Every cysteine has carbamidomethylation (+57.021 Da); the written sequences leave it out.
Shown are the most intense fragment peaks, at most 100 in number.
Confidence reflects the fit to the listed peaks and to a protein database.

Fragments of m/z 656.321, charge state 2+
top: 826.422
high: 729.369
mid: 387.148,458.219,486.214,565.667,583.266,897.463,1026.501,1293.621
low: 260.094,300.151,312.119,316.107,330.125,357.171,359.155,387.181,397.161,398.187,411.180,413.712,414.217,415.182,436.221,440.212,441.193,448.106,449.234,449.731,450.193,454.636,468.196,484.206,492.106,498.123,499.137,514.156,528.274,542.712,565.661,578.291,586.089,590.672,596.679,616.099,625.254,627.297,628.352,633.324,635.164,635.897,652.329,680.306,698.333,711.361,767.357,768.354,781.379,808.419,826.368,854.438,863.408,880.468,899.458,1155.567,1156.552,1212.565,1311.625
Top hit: VGEEAPPPTGTEK
Estimated confidence: 0.99
Calculated monoisotopic mass: 1310.6354 Da
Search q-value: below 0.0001
From protein: Next to BRCA1 gene 1 protein (NBR1, A6QQS9)
Residues: 88-100
Protein's organism: Bos taurus
Assigned peaks:
826.422  y8
729.369  y7
897.463  y9
486.214  b5
583.266  b6
1026.501  y10
458.219  a5
387.148  int GEEA
1311.625  p
711.361  y7-H2O
413.712  y8²⁺
330.125  int EEA
357.171  int PTGT
808.419  y8-H2O
387.181  a4
1212.565  y12
397.161  b4-H2O
312.119  int EEA-H2O
415.182  b4
468.196  b5-H2O
449.234  y9²⁺

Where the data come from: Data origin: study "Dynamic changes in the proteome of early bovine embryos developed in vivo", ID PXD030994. In terms of species, the sample is from Bos taurus. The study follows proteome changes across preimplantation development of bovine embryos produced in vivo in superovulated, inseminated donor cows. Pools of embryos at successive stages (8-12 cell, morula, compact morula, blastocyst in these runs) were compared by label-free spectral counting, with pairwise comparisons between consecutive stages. Conditions of this sample: strain: Holstein (donor dams); material: pooled embryos; setting: developed in vivo; time: 8-12 cell stage. Enzyme used for proteolysis: trypsin. The instrument in this experiment was timsTOF Pro.